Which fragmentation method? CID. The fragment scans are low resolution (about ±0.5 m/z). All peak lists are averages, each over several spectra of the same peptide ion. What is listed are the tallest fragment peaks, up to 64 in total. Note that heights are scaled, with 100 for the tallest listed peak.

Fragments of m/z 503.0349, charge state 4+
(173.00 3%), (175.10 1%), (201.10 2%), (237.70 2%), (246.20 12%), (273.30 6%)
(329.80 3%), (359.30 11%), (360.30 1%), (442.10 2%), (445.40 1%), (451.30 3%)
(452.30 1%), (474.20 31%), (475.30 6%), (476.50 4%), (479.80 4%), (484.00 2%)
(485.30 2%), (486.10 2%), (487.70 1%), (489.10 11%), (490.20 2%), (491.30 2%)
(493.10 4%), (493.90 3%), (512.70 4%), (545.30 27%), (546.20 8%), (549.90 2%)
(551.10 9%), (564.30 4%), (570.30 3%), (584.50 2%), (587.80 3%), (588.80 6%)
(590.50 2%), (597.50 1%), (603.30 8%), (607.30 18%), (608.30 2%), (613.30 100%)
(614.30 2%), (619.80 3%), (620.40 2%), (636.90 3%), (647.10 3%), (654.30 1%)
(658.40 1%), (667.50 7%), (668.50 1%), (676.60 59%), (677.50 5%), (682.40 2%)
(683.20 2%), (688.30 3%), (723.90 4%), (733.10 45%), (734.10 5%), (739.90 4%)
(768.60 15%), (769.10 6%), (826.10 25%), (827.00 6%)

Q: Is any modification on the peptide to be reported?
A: No reportable modification.

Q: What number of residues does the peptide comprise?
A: 19 residues long.

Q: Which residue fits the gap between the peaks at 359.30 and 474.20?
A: The gap amounts to 114.90; the matching residue is aspartate (D) at residue mass 115.03.

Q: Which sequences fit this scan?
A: TAFGKPLVEHGTILADIAR 99%

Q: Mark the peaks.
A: b2 at 173.00 | y2 at 246.20 | y3 at 359.30 | y3 iso1 at 360.30 | y4 at 474.20 | y4 iso1 at 475.30 | b14(3+) at 489.10 | y5 at 545.30 | y5 iso1 at 546.20 | b16(3+) at 551.10 | y17(3+) at 613.30 | b12(2+) at 619.80 | b13(2+) at 676.60 | b14(2+) at 733.10 | b15(2+) at 768.60 | b16(2+) at 826.10

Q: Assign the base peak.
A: The peak at m/z 613.30 comes from y17(3+), that is, the last 17 residues (FGKPLVEHGTILADIAR), charge 3+.

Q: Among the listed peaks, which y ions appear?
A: y2, y3, y4, y5 and y17.

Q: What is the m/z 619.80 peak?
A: The ion observed at m/z 619.80 is b12(2+). It represents the first 12 residues (TAFGKPLVEHGT), charge 2+.

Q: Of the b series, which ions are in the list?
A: b2, b12, b13, b14, b15 and b16.